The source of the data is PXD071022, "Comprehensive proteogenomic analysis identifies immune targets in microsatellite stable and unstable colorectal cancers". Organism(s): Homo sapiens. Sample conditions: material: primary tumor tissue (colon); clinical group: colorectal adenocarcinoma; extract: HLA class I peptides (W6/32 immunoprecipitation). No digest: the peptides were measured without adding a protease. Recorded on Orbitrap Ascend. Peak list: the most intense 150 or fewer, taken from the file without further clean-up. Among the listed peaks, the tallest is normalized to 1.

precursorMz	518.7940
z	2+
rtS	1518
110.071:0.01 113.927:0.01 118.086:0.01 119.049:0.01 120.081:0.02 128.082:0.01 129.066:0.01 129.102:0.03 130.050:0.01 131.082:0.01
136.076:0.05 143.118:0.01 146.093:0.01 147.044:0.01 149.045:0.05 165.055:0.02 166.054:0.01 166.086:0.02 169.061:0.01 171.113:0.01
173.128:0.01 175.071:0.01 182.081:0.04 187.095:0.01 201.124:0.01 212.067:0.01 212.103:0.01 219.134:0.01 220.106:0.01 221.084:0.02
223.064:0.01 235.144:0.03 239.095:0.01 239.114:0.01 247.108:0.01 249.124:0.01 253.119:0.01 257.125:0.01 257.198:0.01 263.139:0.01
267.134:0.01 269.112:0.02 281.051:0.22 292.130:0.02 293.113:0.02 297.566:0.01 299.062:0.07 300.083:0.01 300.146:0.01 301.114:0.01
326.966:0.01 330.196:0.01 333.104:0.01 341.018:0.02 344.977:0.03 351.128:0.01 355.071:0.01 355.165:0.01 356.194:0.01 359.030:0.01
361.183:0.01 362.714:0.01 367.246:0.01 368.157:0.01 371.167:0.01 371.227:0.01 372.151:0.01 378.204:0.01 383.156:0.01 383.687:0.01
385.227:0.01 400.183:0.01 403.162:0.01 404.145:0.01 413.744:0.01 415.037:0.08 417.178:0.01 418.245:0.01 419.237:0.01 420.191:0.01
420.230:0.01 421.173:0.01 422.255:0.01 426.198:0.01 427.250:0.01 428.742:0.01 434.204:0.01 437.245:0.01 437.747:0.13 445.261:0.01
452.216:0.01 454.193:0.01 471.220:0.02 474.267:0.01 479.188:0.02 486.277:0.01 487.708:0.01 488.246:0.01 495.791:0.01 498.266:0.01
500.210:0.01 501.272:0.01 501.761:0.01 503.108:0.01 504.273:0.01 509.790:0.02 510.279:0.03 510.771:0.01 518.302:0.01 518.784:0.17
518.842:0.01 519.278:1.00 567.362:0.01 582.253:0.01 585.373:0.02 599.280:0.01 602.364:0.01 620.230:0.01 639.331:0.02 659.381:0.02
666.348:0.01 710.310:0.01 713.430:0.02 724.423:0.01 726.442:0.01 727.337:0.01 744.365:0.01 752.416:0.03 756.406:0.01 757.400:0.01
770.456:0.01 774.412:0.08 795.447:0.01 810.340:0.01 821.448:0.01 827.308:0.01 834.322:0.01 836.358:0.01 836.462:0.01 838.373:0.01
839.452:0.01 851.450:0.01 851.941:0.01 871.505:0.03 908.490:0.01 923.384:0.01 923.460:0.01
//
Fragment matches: immonium F = 120.081; y1+ = 166.086; b4-NH3++ = 235.144; y2-H2O+ = 249.124; b2+ = 257.198; y2+ = 267.134; b3-H2O+ = 367.246; b8-H2O++ = 427.250; y4-H2O+ = 434.204; y4+ = 452.216; prec-H2O++ = 509.790; prec-NH3++ = 510.279; b5-H2O+ = 567.362; b5+ = 585.373; b6+ = 713.430; b7+ = 770.456; b8+ = 871.505; y8+ = 908.490
Peptide call: KKQTVQGTF (90%)
Modified residues: none | Chemical formula: C46H77N13O14 | Monoisotopic mass: 1035.5713 Da | Precursor error: +2.1 ppm | Explained intensity: 8% | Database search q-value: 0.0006 | Organism: Homo sapiens | Observed mass: 1035.573 Da
Likely also present: VADNAQQQY, 2+, precursor 518.74. Ions: b2+ = 171.113; y1+ = 182.081; b4+ = 400.183; b5+ = 471.220; b6+ = 599.280; b7+ = 727.337